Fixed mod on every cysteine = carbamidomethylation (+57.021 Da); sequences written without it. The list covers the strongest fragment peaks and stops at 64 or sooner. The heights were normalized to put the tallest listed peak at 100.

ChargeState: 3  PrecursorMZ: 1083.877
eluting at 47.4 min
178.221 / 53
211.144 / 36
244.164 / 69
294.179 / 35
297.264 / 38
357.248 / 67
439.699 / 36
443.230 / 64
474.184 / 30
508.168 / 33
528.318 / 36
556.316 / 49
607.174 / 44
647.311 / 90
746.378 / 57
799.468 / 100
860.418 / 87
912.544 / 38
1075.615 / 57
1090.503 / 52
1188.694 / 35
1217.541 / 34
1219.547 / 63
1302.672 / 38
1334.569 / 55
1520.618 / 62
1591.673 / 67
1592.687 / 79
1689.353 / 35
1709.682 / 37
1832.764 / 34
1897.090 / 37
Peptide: VRFEDVNTEEDADAIVGNSIYLPLTMLPK
Posterior probability: 90%
Lower-ranked matches: none found
Theoretical neutral mass: 3248.6275 Da; Matched intensity: 68%; Cleavages seen: 14 of 28; Measured neutral mass: 3248.609 Da; Residues the ladder does not order: V1-D5, T8-E9, A12-D13, I15-S19, P23-M26, P28-K29
Annotated peaks: 211.144 is int LP | 244.164 is y2 | 357.248 is y3 | 443.230 is int PLTM | 556.316 is int PLTML | 647.311 is b5 | 746.378 is b6 | 799.468 is y7 | 860.418 is b7 | 912.544 is y8 | 1075.615 is y9 | 1090.503 is b9 | 1188.694 is y10 | 1219.547 is b10 | 1334.569 is b11 | 1520.618 is b13 | 1591.673 is b14 | 1592.687 is b14 iso1

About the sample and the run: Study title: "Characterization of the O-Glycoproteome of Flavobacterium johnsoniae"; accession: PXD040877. The sample comes from Flavobacterium johnsoniae UW101. Experimental condition: strain: UW101; material: soluble fraction; extract: SDS-PAGE gel bands, trypsin digest. enzyme=trypsin. Analysis was carried out on Orbitrap Fusion Lumos.